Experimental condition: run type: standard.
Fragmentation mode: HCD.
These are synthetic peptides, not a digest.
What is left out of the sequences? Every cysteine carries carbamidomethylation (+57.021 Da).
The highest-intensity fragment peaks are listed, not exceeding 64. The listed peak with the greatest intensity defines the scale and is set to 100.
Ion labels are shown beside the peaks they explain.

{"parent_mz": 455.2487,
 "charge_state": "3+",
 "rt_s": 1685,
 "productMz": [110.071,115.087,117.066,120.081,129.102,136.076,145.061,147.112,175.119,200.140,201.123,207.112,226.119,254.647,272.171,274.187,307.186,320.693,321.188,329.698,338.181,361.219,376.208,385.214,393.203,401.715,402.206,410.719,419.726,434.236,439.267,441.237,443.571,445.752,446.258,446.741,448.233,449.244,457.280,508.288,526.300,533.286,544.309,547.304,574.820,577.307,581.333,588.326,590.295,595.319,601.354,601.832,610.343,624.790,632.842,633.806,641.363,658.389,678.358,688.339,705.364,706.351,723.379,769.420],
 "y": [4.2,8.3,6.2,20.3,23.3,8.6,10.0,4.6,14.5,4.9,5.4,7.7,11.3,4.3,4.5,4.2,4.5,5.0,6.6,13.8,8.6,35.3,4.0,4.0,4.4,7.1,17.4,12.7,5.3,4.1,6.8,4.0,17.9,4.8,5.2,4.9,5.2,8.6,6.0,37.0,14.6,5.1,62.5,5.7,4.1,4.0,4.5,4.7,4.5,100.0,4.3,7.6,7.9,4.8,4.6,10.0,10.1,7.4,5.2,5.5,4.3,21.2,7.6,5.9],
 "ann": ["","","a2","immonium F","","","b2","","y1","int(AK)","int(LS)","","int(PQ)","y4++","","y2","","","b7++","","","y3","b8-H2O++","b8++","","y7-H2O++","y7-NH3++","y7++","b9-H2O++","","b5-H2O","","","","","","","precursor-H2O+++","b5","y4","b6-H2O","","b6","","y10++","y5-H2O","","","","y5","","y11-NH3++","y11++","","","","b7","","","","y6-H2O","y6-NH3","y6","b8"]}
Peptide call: GSAKLSPQSFSVR (high, 99%)
Modified residues: none | Molecular formula: C59H98N18O19 | Calculated monoisotopic mass: 1362.7256 Da | Intensity explained: 70% | Cleavages seen: 10 of 12 | Measured neutral mass: 1362.724 Da